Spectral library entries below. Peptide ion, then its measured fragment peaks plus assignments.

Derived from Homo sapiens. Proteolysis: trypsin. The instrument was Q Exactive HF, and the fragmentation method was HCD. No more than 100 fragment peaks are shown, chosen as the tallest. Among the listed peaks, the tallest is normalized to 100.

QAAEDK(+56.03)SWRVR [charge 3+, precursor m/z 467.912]
101.071 5 a1
102.056 8 imm(E)
102.092 3
104.053 1
110.061 2
112.087 2 imm(R-NH3)
115.087 5 int(AA-CO)
115.473 1
120.081 4
123.684 1
127.087 3
136.076 3
140.107 23
141.986 1
143.081 3 int(AA)
154.098 20
155.082 28
157.108 1 y1-H2O
157.134 1
158.093 2 y1-NH3
158.378 1
159.092 3 imm(W)
172.108 8 a2
173.093 7 int(AE-CO)
173.128 3
175.119 21 y1
175.136 2
182.092 12 b2-H2O
183.077 9 b2-NH3
183.094 2 b2-H2O iso1
184.170 1
200.103 3 b2
201.087 8 int(AE)
213.124 2
226.119 3
250.119 3
253.130 2 b3-H2O
254.113 2 b3-NH3
272.164 1
274.187 3 y2
294.190 1
299.328 1
303.224 5
303.268 4
308.688 2 y4²⁺
352.203 11 y5²⁺
353.189 2
371.204 1
371.866 3
382.171 3 b4-H2O
389.540 11
401.545 2 y9³⁺
411.189 3
413.261 5 y3-NH3
435.755 3 y6-NH3²⁺
444.264 62 y6²⁺
447.910 2
449.252 2
449.742 2
455.907 2
456.237 3
461.909 100 prec-H2O³⁺
462.357 2
484.768 1
492.771 2 y7-H2O²⁺
493.267 4 y7-NH3²⁺
497.197 9 b5-H2O
501.777 61 y7²⁺
508.254 2
514.228 6
529.284 3
543.287 2
555.770 4 b9-H2O²⁺
557.294 30 y8-H2O²⁺
566.299 58 y8²⁺
571.293 2
583.809 8
592.812 5 y9-H2O²⁺
599.339 10 y4-NH3
601.818 87 y9²⁺
605.307 2 b10-H2O²⁺
607.320 3
628.340 1
637.337 25 y10²⁺
642.323 1
656.371 3
658.392 2
664.839 2
681.331 2
686.373 16 y5-NH3
692.855 5
703.393 2 y5
733.444 3
985.528 2 y7-NH3
1028.514 2
Conf.: fairly confident

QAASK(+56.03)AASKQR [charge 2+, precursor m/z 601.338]
84.082 12 imm(K-NH3)
101.071 3 a1
108.766 2
111.668 2
129.103 5
129.113 2 imm(R)
131.081 2
140.107 21
154.097 5
155.081 8
157.134 2
158.092 3 y1-NH3
169.320 2
172.108 14 a2
175.120 30 y1
182.092 6 b2-H2O
183.077 2 b2-NH3
200.104 14 b2
242.275 2
244.165 5
253.128 3 b3-H2O
254.113 6 b3-NH3
254.148 5
263.341 2
269.124 2
271.139 10 b3
272.134 4
286.148 3 y2-NH3
303.176 6 y2
303.240 5
316.203 2
322.150 3
328.196 3
339.292 2
340.161 5 b4-H2O
357.212 3
358.173 3 b4
364.731 19
375.235 3
415.877 2
417.206 3
422.751 4 y7²⁺
426.204 3
431.271 5 y3
466.268 10 y8²⁺
501.791 16 y9²⁺
507.256 8
518.306 17 y4
525.267 3 b5-NH3
536.292 3
537.303 8 y10²⁺
537.812 3
543.393 7
548.740 5
554.735 3
560.742 3
563.742 7
564.252 4
569.747 5
570.242 6
572.346 8
575.317 3
578.757 15
583.286 7
583.816 9
584.311 11
585.300 6
585.766 4
589.344 24 y5
591.766 3
592.334 87 prec-H2O²⁺
592.829 100 prec-NH3²⁺
596.303 6 b6-NH3
660.380 47 y6
667.335 3 b7-NH3
728.448 6
844.503 14 y7
845.493 6
931.539 16 y8
932.531 10
1002.573 28 y9
1003.560 10
1010.911 3
1073.615 6 y10
1162.578 3
1163.567 3
Conf.: fairly confident